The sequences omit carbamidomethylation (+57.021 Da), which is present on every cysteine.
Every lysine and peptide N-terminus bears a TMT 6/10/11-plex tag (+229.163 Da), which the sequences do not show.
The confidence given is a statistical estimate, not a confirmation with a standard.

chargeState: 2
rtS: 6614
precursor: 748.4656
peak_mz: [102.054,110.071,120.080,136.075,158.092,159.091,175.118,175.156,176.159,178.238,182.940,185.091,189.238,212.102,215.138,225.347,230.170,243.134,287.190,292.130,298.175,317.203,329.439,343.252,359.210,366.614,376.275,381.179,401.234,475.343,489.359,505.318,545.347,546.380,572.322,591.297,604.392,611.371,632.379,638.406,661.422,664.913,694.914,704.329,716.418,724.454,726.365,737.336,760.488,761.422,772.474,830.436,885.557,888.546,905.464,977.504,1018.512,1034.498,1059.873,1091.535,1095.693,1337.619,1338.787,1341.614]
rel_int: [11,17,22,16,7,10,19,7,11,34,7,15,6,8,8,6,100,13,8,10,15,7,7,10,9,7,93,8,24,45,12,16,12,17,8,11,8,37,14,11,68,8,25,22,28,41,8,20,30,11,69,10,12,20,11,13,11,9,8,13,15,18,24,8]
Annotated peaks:
  230.170 tag ion
  376.275 y1
  772.474 y5
  724.454 b5
  611.371 b4
  401.234 b2
  546.380 y3
  1095.693 y8
  885.557 y6
  489.359 y2
  102.054 immonium E
  287.190 b1
Interpretation: GNPLLPEGLK - 0.99
PTMs: only the fixed ones | Calculated mass: 1494.9176 Da | Cleavages seen: 7 of 9 | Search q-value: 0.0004 | Taxon: Felis catus | Order taken from the database: P3-L4, P6-E7

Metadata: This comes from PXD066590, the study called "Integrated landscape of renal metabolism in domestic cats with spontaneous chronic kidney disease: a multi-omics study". The sample was sourced from Felis catus. The sample: material: kidney cortex. The digestion used trypsin. Measurements were performed with Orbitrap Fusion Lumos as the instrument.